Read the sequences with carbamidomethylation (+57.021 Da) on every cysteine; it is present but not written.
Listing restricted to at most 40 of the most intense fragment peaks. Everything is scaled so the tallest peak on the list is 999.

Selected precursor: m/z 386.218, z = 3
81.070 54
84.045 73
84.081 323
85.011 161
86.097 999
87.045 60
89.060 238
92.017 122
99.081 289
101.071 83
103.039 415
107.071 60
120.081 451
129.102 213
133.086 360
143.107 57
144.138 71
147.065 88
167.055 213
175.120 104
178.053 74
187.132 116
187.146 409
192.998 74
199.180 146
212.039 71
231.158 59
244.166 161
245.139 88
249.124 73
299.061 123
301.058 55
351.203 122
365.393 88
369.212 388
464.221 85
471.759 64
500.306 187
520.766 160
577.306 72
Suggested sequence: TIFEKFFPK
Est. probability: 90%
Other possibilities: none
PTMs: none; Monoisotopic mass: 1155.6328 Da; Bonds covered: 2 of 8; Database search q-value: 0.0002
Explained peaks:
y2+	244.166
y7++	471.759
y1-H2O+	129.102
a2+	187.146
imm(E-H2O)	84.045
imm(K-NH3)	84.081
imm(L/I)	86.097
imm(F)	120.081

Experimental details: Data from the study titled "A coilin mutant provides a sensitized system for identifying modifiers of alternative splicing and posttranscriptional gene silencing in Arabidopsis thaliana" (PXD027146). The biological source of the sample is Arabidopsis thaliana. Immunoprecipitation-mass spectrometry was used to find proteins that interact with coilin in Arabidopsis. Transgenic seedlings expressing epitope-tagged coilin (coilin-FLAG, FLAG-coilin or coilin-mRed) were used as bait, with anti-FLAG or RFP-trap pull-downs. Experimental condition: strain: Col-0; material: seedlings; time: 2 weeks old. The enzyme used for digestion was trypsin. Instrument: Q Exactive; fragmentation: HCD.